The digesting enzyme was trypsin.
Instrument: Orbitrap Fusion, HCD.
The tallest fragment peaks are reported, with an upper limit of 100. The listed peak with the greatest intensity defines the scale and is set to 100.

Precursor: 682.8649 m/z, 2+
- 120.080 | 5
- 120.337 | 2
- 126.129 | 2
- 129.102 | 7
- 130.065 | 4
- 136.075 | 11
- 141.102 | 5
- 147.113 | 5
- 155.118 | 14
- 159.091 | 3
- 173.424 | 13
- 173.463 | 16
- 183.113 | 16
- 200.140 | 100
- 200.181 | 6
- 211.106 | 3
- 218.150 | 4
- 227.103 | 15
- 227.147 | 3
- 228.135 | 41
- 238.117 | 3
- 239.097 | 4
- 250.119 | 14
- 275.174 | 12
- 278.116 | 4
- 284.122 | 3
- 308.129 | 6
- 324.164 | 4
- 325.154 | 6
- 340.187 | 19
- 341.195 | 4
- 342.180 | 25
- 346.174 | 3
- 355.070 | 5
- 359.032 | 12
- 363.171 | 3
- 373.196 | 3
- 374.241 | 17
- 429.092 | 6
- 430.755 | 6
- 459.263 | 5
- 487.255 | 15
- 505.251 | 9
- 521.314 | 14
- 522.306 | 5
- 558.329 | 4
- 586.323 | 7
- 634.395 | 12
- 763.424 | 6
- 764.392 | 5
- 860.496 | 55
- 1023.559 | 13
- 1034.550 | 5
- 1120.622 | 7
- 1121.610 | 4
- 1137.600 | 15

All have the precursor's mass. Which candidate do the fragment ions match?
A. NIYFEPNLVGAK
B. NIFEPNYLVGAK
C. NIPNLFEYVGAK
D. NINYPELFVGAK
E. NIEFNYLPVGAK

D (NINYPELFVGAK). b and y ions with a match: 6 for A, 6 for B, 6 for C, 13 for D and 6 for E.

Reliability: 99%
Fragment matches: 147.113 = y1; 218.150 = y2; 275.174 = y3; 374.241 = y4; 521.314 = y5; 634.395 = y6; 763.424 = y7; 860.496 = y8; 430.755 = y8²⁺; 1023.559 = y9; 1137.600 = y10; 228.135 = b2; 342.180 = b3; 505.251 = b4; 129.102 = y1-H2O; 211.106 = b2-NH3; 324.164 = b3-H2O; 325.154 = b3-NH3; 200.140 = a2; 227.103 = int PE; 250.119 = int NY-CO; 278.116 = int NY; 340.187 = int PEL; 487.255 = int PELF; 586.323 = int PELFV; 120.080 = imm(F); 136.075 = imm(Y)